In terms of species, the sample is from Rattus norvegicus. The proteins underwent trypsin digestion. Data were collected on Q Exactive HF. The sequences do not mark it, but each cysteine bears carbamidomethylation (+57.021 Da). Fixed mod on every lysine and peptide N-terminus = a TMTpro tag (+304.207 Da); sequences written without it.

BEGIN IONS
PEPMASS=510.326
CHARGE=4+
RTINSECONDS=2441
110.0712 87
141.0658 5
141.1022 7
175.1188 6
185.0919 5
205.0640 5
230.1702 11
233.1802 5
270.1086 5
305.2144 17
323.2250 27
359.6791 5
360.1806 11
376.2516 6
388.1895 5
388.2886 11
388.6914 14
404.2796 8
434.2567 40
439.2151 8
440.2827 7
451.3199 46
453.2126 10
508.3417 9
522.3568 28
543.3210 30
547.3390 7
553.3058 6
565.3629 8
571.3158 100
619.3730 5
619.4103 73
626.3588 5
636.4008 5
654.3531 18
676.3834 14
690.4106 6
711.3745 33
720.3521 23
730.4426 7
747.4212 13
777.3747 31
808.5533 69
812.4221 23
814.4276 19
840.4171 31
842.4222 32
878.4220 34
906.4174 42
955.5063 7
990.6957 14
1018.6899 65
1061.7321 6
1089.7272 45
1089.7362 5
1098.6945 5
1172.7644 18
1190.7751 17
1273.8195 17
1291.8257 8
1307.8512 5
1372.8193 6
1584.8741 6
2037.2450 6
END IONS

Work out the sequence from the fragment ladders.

In neutral form, the 4+ precursor at m/z 510.326 has a mass of 2037.275 Da.

Take water plus a proton (19.018) as the start and read the y series from the C-terminus:
y1 451.3199: +432.3021 = K(+304.21)
y2 522.3568: +71.0369 = A
y3 619.4103: +97.0535 = P
Difference between MH+ and the last y ion: 1418.87 = a stretch that the mass alone does not identify

With a proton (1.007) as the starting point, the b ladder from the N-terminus reads:
b1 376.2516: +375.2443 = A with the terminal +304.21
b2 808.5533: +432.3017 = K(+304.21)
b4 1018.6899: +210.1366 = a mass that would fit L/I + P
b5 1089.7272: +71.0373 = A
b6 1190.7751: +101.0479 = T
b7 1291.8257: +101.0506 = T

Joining the ladders at b 1291.8257 and y 619.4103: 128.05 = Q

Sequence with mass gaps: AK(210.1366 Da)ATTQPAK.

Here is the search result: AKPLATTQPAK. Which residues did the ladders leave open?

Gap 210.1366 -> PL (210.137)
The whole peptide comes to 2037.277 Da, against 2037.275 measured.

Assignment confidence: 99%
Annotated peaks: whole tag = 305.2144 | b1+ = 376.2516 | y1+ = 451.3199 | y2+ = 522.3568 | y3+ = 619.4103 | y4-NH3+ = 730.4426 | b2+ = 808.5533 | a4+ = 990.6957 | b4+ = 1018.6899 | a5+ = 1061.7321 | b5+ = 1089.7272 | b6-H2O+ = 1172.7644 | b6+ = 1190.7751 | b7-H2O+ = 1273.8195 | b7+ = 1291.8257